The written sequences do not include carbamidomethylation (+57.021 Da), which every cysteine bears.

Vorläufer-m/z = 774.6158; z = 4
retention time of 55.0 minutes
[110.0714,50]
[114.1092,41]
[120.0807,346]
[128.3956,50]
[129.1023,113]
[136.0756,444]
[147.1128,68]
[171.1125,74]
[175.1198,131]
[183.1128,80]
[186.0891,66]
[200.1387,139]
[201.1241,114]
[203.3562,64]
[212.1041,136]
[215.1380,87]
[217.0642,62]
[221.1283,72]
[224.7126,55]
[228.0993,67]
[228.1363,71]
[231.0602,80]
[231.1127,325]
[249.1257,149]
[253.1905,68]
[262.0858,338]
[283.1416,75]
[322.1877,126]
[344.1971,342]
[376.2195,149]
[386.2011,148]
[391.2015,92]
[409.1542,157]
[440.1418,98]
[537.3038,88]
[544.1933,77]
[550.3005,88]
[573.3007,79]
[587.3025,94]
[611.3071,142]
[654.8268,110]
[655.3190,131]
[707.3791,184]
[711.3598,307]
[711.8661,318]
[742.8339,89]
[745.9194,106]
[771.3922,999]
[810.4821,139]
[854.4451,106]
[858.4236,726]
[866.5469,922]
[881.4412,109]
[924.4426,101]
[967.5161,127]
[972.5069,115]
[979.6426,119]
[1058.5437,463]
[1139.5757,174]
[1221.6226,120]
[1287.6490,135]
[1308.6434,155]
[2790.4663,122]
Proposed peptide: FTLPNAQDDDEGSNGILSYSLSPSQHFR (90%)
Monoisotopic mass: 3094.4268 Da
Error: +2.3 ppm
Share of listed intensity explained: 58%
Cleavages seen: 11 of 27
Source protein: Protocadherin alpha-C1 (PCDHAC1, Q9H158)
Taxon: Homo sapiens
Observed mass: 3094.434 Da
Residues whose order the peaks leave open: F1-T2, L3-N5, A6-I16, S20-L21, P23-S24, Q25-H26
Fragment assignments:
110.0714	H immonium
120.0807	F immonium
136.0756	Y immonium
171.1125	internal GI
175.1198	y1
183.1128	internal LS-H2O
186.0891	internal NA
201.1241	internal LS
212.1041	internal PN
215.1380	internal TL
221.1283	a2
231.0602	internal DD
231.1127	b2-H2O
249.1257	b2
283.1416	internal PNA
322.1877	y2
344.1971	b3-H2O
386.2011	y6^2
573.3007	b5
587.3025	y4
611.3071	y10^2
654.8268	y11^2
711.3598	y12^2
711.8661	y12^2+i
771.3922	y6
858.4236	y7
1058.5437	y9
1221.6226	y10
1308.6434	y11
Another precursor seems to contribute: M[+15.9949]NFGDFLTVMTQK (2+, m/z 774.37): y1 147.1128, b2 262.0858, y3 376.2195, b3 409.1542, y6 707.3791, y10 1139.5757

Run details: Source species: Homo sapiens. The digest was prepared with trypsin. For these spectra the fragmentation method was HCD.